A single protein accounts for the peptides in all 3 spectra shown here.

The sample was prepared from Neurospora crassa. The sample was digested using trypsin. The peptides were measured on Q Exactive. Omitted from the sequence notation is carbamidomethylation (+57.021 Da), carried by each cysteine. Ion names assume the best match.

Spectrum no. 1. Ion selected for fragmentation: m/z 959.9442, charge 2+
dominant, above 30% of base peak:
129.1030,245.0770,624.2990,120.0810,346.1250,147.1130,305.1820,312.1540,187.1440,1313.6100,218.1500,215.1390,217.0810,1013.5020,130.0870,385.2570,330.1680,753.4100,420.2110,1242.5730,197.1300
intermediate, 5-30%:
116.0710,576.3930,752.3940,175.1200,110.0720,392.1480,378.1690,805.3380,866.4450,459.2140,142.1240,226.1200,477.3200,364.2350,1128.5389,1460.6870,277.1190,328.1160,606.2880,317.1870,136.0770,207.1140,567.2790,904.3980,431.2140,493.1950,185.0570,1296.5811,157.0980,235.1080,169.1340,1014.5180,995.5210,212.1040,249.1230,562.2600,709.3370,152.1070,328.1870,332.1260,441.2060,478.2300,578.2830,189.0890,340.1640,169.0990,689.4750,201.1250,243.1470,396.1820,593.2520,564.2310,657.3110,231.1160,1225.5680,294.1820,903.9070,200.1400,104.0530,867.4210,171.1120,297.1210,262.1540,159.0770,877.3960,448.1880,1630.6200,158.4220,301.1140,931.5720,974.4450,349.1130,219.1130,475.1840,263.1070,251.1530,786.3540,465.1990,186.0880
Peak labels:
y1 +K 147.1130
y2 +A 218.1500
y3 +S 305.1820
y4 +D 420.2110
y5 +F 567.2790
y6 +G 624.2990
y7 +K 752.3940
y8 +N 866.4450
y9 +F 1013.5020
y10 +D 1128.5389
y11 +N 1242.5730
y12 +A 1313.6100
y12^2 657.3110
y13 +F 1460.6870
b2 +LT 215.1390
b3 +D 330.1680
b4 +E 459.2140
b5 +F 606.2880
y1-18 129.1030
y1-17 130.0870
y2-18 200.1400
y2-17 201.1250
y11-17 1225.5680
y12-17 1296.5811
y14-18^2 786.3540
b2-18 197.1300
b3-18 312.1540
b4-18 441.2060
a2 187.1440
a4 431.2140
a5 578.2830
int SA 159.0770
int AN 186.0880
int TD-28 189.0890
int TD 217.0810
int FA 219.1130
int NK 243.1470
int DE 245.0770
int EF-28 249.1230
int EF 277.1190
int AND 301.1140
int TDE-18 328.1160
int TDE 346.1250
int DEF 392.1480
int TDEF 493.1950
imm. F 120.0810
Best candidate: LTDEFANDFNKGFDSAK (99%)

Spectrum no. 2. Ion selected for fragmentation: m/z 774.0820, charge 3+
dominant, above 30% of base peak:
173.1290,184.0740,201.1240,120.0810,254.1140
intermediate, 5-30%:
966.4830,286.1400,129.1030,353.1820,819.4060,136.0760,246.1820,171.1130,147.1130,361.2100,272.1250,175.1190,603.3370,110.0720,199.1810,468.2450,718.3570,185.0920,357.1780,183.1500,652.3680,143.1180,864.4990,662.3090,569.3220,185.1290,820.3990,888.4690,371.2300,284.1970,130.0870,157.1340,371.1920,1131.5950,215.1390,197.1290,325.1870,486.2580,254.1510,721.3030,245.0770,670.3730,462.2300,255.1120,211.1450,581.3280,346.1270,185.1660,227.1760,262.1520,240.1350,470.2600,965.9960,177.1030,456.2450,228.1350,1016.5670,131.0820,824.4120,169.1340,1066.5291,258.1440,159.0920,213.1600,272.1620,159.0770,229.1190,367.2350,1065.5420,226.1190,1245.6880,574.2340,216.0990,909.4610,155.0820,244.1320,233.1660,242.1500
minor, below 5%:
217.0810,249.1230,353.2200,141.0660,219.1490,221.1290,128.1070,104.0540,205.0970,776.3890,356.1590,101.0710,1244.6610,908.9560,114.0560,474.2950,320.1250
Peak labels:
y1 +K 147.1130
y2 +V 246.1820
y3 +D 361.2100
y4 +L 474.2950
y5 +E 603.3370
y6 +D 718.3570
y7 +T 819.4060
y8 +F 966.4830
y9 +V 1065.5420
b2 +SI 201.1240
b4 +LG 371.2300
b5 +D 486.2580
b7 +IA 670.3730
y1-18 129.1030
y1-17 130.0870
b4-18 353.2200
b5-18 468.2450
b6-18 581.3280
b7-18 652.3680
a2 173.1290
int GTV-18 240.1350
int GTV 258.1440
int ILG 284.1970
int LGD 286.1400
int TDE 346.1270
int GDIA 357.1780
imm. F 120.0810
Best candidate: SILGDIAVLTNGTVFTDELDVK (98%)

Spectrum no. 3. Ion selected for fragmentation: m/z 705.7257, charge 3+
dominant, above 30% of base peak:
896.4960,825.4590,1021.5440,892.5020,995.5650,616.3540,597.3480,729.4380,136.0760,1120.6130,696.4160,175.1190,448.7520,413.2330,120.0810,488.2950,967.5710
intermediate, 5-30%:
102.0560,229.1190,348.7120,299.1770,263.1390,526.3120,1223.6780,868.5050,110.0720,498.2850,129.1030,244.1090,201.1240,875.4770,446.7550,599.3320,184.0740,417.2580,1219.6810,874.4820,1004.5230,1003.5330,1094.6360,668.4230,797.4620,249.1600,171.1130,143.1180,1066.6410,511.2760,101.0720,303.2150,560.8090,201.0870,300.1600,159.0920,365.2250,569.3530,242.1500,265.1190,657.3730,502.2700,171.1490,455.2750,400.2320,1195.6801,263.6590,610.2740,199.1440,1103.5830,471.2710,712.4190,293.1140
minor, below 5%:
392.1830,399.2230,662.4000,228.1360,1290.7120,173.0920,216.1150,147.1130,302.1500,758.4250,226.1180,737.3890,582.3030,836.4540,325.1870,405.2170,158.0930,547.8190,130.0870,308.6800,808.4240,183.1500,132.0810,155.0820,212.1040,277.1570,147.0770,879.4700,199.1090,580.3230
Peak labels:
y1 +R 175.1190
y2 +K 303.2150
y3 +N 417.2580
y4 +A 488.2950
y5 +Q 616.3540
y5^2 308.6800
y6 +L 729.4380
y6^2 365.2250
y7 +Y 892.5020
y7^2 446.7550
y8 +E 1021.5440
y8^2 511.2760
y9 +V 1120.6130
y9^2 560.8090
y10 +V 1219.6810
y11 +A 1290.7120
b4 455.2750
b5 +A 526.3120
b5^2 263.6590
b6 +A 597.3480
b6^2 299.1770
b7 +V 696.4160
b7^2 348.7120
b8 +E 825.4590
b8^2 413.2330
b9 +A 896.4960
b9^2 448.7520
b10 +V 995.5650
b10^2 498.2850
b11 +V 1094.6360
b11^2 547.8190
b12 +E 1223.6780
y1-17 158.0930
y3-17 400.2320
y4-17 471.2710
y5-17 599.3320
y7-17 875.4770
y8-18 1003.5330
y8-17 1004.5230
y8-18^2 502.2700
y9-17 1103.5830
b6-17 580.3230
b9-17 879.4700
a6 569.3530
a7 668.4230
a8 797.4620
a9 868.5050
a10 967.5710
a11 1066.6410
a12 1195.6801
int GI-28 143.1180
int GI 171.1130
int VV-28 171.1490
int EA-28 173.0920
int VV 199.1440
int EA 201.0870
int VE-28 201.1240
int VE 229.1190
int IQ 242.1500
int YL-28 249.1600
int EY-28 265.1190
int YL 277.1570
int EY 293.1140
int VEY 392.1830
int VEAV 399.2230
int YLQ 405.2170
imm. Q 101.0720
imm. E 102.0560
imm. Y 136.0760
Best candidate: RGIQAAVEAVVEYLQANKR (99%)

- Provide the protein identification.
  Heat shock protein 60 (hsp60, Q1K566).

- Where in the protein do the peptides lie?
  RGIQAAVEAVVEYLQANKR (141-159), SILGDIAVLTNGTVFTDELDVK (310-331), LTDEFANDFNKGFDSAK (494-510).

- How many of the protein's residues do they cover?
  The sequence coverage is 58 of 574 residues, equal to 10%.